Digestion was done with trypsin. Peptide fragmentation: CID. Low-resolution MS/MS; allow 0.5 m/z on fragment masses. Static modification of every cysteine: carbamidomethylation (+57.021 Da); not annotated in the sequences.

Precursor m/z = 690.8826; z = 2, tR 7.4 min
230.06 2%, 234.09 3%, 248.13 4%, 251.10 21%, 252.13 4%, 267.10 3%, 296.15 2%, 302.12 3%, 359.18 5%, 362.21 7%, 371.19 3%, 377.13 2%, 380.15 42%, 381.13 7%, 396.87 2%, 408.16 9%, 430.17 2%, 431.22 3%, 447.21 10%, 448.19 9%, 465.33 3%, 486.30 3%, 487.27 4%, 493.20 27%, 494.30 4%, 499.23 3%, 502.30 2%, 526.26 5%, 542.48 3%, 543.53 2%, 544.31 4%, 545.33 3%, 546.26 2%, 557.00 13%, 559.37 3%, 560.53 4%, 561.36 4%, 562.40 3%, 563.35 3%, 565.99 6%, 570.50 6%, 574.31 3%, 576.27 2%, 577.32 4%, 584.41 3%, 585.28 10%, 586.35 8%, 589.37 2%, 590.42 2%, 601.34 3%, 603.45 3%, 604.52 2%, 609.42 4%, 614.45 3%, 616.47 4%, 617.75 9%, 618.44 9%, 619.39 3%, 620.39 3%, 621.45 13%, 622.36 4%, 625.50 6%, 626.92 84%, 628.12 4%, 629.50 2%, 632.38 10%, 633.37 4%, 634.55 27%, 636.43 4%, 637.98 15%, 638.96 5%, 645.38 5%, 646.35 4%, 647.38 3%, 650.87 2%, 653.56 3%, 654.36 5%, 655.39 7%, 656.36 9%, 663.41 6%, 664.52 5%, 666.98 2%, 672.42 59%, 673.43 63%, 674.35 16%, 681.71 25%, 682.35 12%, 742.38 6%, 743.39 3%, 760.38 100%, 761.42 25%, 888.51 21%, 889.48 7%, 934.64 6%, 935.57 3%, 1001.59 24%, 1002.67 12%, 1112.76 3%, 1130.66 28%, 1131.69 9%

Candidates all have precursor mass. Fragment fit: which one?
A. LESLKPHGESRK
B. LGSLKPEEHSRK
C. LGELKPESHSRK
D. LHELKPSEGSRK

Choice D (LHELKPSEGSRK). Looking at matched b and y ions, we get 4 for A, 6 for B, 5 for C and 15 for D.

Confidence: 99%
Interpreted peaks:
251.10  b(2)
362.21  b(3)-H2O
380.15  b(3)
381.13  b(3) iso1
447.21  y(4)
465.33  a(4)
493.20  b(4)
494.30  b(4) iso1
557.00  y(10)-H2O²⁺
576.27  y(5)
603.45  b(5)-H2O
621.45  b(5)
622.36  b(5) iso1
634.55  y(11)²⁺
645.38  y(6)-H2O
663.41  y(6)
681.71  precursor-H2O²⁺
742.38  y(7)-H2O
760.38  y(7)
761.42  y(7) iso1
888.51  y(8)
889.48  y(8) iso1
1001.59  y(9)
1002.67  y(9) iso1
1130.66  y(10)
1131.69  y(10) iso1